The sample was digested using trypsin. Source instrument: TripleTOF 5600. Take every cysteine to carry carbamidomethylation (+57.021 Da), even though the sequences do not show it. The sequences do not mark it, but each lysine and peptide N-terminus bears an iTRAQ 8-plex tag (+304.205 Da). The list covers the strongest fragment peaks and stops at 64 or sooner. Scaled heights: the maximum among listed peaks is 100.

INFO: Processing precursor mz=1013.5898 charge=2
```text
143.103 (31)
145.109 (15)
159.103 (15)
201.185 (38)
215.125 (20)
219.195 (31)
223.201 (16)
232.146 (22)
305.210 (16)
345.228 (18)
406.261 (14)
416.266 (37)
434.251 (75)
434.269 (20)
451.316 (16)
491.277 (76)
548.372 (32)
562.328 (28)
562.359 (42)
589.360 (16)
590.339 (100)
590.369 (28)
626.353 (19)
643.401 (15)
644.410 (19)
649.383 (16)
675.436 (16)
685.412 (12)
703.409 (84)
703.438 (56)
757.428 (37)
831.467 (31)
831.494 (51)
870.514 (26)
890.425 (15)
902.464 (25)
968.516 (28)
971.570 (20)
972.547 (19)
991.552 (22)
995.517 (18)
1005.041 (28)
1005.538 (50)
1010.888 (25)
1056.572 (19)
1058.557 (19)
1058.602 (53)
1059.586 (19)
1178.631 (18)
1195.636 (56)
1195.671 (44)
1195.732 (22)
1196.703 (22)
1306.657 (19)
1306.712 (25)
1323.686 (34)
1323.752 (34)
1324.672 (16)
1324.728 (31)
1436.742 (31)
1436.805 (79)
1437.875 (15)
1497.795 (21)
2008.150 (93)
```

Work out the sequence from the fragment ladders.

The precursor has m/z 1013.5898 and charge 2+, which gives a neutral mass of 2025.165 Da.

y fragments, read from the C-terminus, starting with one water and one proton (19.018):
y2 232.146: +213.128 = perhaps G + R, or N + V (order unknown)
y3 345.228: +113.082 = L/I
y4 416.266: +71.038 = A
y6 643.401: +227.135 = perhaps A + R, or L/I + N, or Q + V (order unknown)
y7 757.428: +114.027 = N
y8 870.514: +113.086 = L/I
y9 971.570: +101.056 = T
y10 1058.602: +87.032 = S
y11 1195.671: +137.069 = H
y13 1436.805: +241.134 = perhaps L/I + Q (order unknown)
What remains between the final y ion and the whole peptide (MH+)? 589.37 = perhaps E + R, or V + W, after taking off the terminal +304.21 (order unknown)

b ions in order from the N-terminus, measured from a proton (1.007):
b1 434.251: +433.244 = E with the terminal +304.21
b2 491.277: +57.026 = G
b3 590.339: +99.062 = V
b4 703.438: +113.099 = L/I
b5 831.494: +128.056 = Q
b(n) 1497.795: +666.301 = a stretch of undetermined residues

From b 1497.795, y 643.401 and the neutral mass: 114.02 = N
From b 1497.795, y 416.266 and the neutral mass: 113.12 = L/I

So far the sequence reads EGVLQHSTLNNLAL[213.128 Da], with masses in place of the unread parts. Each L may be isoleucine.

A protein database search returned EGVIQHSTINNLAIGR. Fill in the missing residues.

The gap of 213.128 is GR, calculated 213.123.
Its calculated mass is 2025.127 Da, and the precursor gives 2025.165.

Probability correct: 0.99
Marked peaks: y2 = 232.146; y3 = 345.228; y4 = 416.266; y6 = 643.401; y7 = 757.428; y8 = 870.514; y9 = 971.570; y10 = 1058.602; y11 = 1195.671; y13 = 1436.805; b1 = 434.251; b2 = 491.277; b3 = 590.339; b4 = 703.438; b5 = 831.494; b11 = 1497.795; y6-17 = 626.353; y11-17 = 1178.631; y12-17 = 1306.712; b4-18 = 685.412; a1 = 406.261; a3 = 562.359; a4 = 675.436; prec-17^2 = 1005.041; prec-17^2 13C = 1005.538